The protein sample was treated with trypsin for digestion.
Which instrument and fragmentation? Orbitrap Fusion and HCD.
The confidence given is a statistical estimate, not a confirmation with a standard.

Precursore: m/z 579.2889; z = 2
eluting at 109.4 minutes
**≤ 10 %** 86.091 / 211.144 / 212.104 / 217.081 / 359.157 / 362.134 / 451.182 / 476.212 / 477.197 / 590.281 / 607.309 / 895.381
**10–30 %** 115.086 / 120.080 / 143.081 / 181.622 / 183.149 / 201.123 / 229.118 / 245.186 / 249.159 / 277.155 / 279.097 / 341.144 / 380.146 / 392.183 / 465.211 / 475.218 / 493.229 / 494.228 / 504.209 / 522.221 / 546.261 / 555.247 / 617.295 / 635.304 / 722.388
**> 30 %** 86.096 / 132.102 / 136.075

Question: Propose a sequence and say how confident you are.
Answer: AASEYLYDIL [secure, 99%]

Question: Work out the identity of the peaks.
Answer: 86.096 (imm. L/I); 115.086 (a2); 132.102 (y1); 136.075 (imm. Y); 143.081 (b2); 201.123 (DI-CO internal); 212.104 (b3-H2O); 217.081 (SE internal); 229.118 (DI internal); 245.186 (y2); 249.159 (YL-CO internal); 277.155 (YL internal); 279.097 (YD internal); 341.144 (b4-H2O); 359.157 (b4); 362.134 (SEY-H2O internal); 380.146 (SEY internal); 392.183 (LYD internal); 451.182 (ASEY internal); 493.229 (SEYL internal); 494.228 (a5); 504.209 (b5-H2O); 522.221 (b5); 555.247 (YLYD internal); 607.309 (a6); 617.295 (b6-H2O); 635.304 (b6); 895.381 (b8-H2O)